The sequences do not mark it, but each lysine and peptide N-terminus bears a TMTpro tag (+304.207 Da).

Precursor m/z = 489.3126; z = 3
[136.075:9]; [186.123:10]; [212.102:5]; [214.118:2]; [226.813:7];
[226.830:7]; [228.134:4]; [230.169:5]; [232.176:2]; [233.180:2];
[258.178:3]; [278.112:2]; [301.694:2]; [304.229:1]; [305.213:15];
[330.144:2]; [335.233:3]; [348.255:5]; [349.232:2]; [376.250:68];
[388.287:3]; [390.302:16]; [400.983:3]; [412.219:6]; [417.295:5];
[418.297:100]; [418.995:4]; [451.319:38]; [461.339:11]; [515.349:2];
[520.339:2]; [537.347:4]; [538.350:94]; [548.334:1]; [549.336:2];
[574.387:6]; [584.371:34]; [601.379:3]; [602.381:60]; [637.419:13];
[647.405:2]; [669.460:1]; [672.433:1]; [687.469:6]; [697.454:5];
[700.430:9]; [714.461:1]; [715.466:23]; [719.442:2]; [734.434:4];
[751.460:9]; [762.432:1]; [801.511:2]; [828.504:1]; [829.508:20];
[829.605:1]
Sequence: IPSINVSK
Reliability: very strong
Other candidates: nothing close
Mods: only the fixed ones | Formula: C54[13C]14H118N12[15N]4O18 | Monoisotopic mass: 1464.9161 Da | Mass error: -0.1 ppm | Explained intensity: 72% | Bonds covered: 7 of 7 | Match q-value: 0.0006 | Precursor neutral mass: 1464.916 Da | Order not fixed by the main ion series: none
Ions assigned:
[136.075:9] <?>; [186.123:10] <internal-NV-28>; [212.102:5] <?>; [214.118:2] <internal-NV>; [226.813:7] <?>;
[226.830:7] <?>; [228.134:4] <internal-IN>; [230.169:5] <?>; [232.176:2] <?>; [233.180:2] <?>;
[258.178:3] <?>; [278.112:2] <?>; [301.694:2] <?>; [304.229:1] <?>; [305.213:15] <intact tag>;
[330.144:2] <?>; [335.233:3] <?>; [348.255:5] <?>; [349.232:2] <?>; [376.250:68] <?>;
[388.287:3] <?>; [390.302:16] <a1>; [400.983:3] <?>; [412.219:6] <internal-PSIN>; [417.295:5] <?>;
[418.297:100] <b1>; [418.995:4] <?>; [451.319:38] <y1>; [461.339:11] <?>; [515.349:2] <b2>;
[520.339:2] <y2-18>; [537.347:4] <?>; [538.350:94] <y2>; [548.334:1] <?>; [549.336:2] <?>;
[574.387:6] <a3>; [584.371:34] <b3-18>; [601.379:3] <?>; [602.381:60] <b3>; [637.419:13] <y3>;
[647.405:2] <?>; [669.460:1] <?>; [672.433:1] <?>; [687.469:6] <a4>; [697.454:5] <b4-18>;
[700.430:9] <?>; [714.461:1] <?>; [715.466:23] <b4>; [719.442:2] <?>; [734.434:4] <y4-17>;
[751.460:9] <y4>; [762.432:1] <?>; [801.511:2] <a5>; [828.504:1] <?>; [829.508:20] <b5>;
[829.605:1] <?>

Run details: Proteins were cut into peptides with trypsin. The measurements were made on Orbitrap Fusion Lumos.